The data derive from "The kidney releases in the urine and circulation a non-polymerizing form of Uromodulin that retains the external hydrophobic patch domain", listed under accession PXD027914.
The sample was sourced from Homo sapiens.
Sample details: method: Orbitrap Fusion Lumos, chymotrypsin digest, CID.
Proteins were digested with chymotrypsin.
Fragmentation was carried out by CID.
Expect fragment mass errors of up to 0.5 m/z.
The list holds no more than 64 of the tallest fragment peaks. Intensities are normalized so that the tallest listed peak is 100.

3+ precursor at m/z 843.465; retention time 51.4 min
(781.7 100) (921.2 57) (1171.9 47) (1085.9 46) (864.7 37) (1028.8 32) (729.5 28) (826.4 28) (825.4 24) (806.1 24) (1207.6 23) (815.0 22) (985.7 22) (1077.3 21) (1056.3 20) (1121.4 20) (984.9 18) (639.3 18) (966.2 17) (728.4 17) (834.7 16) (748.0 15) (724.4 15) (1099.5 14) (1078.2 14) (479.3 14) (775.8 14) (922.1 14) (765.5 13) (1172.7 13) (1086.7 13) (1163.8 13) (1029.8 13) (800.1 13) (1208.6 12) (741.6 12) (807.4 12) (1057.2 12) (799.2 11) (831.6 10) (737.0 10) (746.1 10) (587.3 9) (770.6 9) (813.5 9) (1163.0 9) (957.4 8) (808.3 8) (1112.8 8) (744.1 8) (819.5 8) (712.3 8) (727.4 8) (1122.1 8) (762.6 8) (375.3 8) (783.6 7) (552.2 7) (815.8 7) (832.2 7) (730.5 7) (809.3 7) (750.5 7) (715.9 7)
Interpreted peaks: 375.3: y3, 715.9: y13++, 724.4: y20+++, 748.0: y21+++ or b22+++, 765.5: y14++, 781.7: y22+++, 815.0: y15++, 864.7: y16++, 921.2: y17++, 984.9: b19++ or y18++, 1028.8: y19++, 1085.9: y20++, 1121.4: y21++ or b22++, 1171.9: y22++
Leading candidate: SVTANSKIVVVTAGVRQQEGESRL, high
Modifications: none | Formula: C106H186N34O37 | Explained intensity: 40% | Backbone bonds with an ion: 9 of 23 | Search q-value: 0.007 | Precursor neutral mass: 2527.373 Da | Order taken from the database: S1-V2, T3-A4, S6-K7, T12-E21, S22-L24